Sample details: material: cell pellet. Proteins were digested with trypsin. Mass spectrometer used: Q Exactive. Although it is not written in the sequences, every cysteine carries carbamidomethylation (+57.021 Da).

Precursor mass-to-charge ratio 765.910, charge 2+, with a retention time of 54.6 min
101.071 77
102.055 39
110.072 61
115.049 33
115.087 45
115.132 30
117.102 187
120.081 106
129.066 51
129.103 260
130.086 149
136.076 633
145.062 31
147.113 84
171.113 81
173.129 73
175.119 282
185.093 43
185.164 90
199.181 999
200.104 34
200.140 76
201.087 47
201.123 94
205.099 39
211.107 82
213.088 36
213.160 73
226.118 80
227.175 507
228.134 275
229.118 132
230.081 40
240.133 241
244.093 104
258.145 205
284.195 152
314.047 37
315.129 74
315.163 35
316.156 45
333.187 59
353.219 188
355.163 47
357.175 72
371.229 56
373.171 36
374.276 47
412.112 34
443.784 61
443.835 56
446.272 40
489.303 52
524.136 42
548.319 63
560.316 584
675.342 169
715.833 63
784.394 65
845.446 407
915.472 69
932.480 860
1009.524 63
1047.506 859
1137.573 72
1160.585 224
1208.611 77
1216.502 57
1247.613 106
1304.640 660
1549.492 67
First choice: ILGSIDSGIDNLSAR
Estimated probability: 0.99
Modified residues: none
Bonds covered: 11 of 14
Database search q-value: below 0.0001
Order not shown by the fragments: G8-I9, S13-A14
Assigned peaks:
145.062	internal GS
171.113	internal LG
173.129	internal SI-CO
175.119	y_1
199.181	a_2
201.123	internal SI
227.175	b_2
229.118	internal ID
240.133	internal LGS-H2O
258.145	internal LGS
284.195	b_3
315.163	internal NLS
316.156	y_3-NH3
333.187	y_3
353.219	b_4-H2O
371.229	b_4
373.171	internal GSID
446.272	y_4
560.316	y_5
675.342	y_6
845.446	y_8
932.480	y_9
1047.506	y_10
1160.585	y_11
1247.613	y_12
1304.640	y_13
Likely interfering peptide: VQEALDAGAAYAGADEYIDKVK, 3+, precursor 766.38. Ions: y_1 147.113, b_2 228.134, b_3 357.175, y_3 374.276, y_4 489.303, y_8 1009.524, y_10 1137.573, y_11 1208.611